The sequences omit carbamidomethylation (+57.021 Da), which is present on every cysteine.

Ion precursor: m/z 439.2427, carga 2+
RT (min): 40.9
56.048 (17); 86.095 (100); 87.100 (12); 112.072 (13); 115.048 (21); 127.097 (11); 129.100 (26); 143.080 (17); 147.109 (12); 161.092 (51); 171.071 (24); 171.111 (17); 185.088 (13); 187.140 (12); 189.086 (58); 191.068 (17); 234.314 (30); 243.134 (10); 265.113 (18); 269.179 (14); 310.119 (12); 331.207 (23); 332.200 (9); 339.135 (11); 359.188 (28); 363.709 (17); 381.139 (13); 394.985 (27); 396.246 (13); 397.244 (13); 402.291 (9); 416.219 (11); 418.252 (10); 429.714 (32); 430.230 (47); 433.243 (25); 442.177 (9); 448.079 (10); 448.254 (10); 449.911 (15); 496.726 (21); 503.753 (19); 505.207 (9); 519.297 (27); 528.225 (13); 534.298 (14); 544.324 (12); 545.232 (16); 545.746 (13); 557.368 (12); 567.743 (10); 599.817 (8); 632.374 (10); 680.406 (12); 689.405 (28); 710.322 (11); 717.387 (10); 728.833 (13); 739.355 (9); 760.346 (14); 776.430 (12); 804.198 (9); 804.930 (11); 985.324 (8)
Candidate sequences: {"TSGLAGFPK": 0.98}
Mass error: +0.4 ppm | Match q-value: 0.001 | Measured neutral mass: 876.471 Da
Annotated peaks: imm L/I 86.095; imm L/I 13C 87.100; a2+ 161.092; b2+ 189.086; b4+ 359.188; b5+ 430.230; y4+ 448.254; y5+ 519.297; y6+ 632.374; y7+ 689.405; y8+ 776.430

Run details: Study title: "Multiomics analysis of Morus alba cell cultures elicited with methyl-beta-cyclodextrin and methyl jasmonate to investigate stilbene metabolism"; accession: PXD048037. The biological source of the sample is Morus alba. Morus alba cell suspension cultures were elicited with methyl-beta-cyclodextrin plus methyl jasmonate to study stilbene biosynthesis. Elicited and control cultures were sampled over a time course, and label-free proteomics was run at 24, 48 and 72 hours alongside RNA-seq used to reannotate the genome. Experimental condition: material: suspension culture cells; extract: total protein, phenol extraction, tryptic digest. The protease here was trypsin. Spectra were acquired by CID fragmentation; the instrument was 6550 iFunnel Q-TOF LC/MS.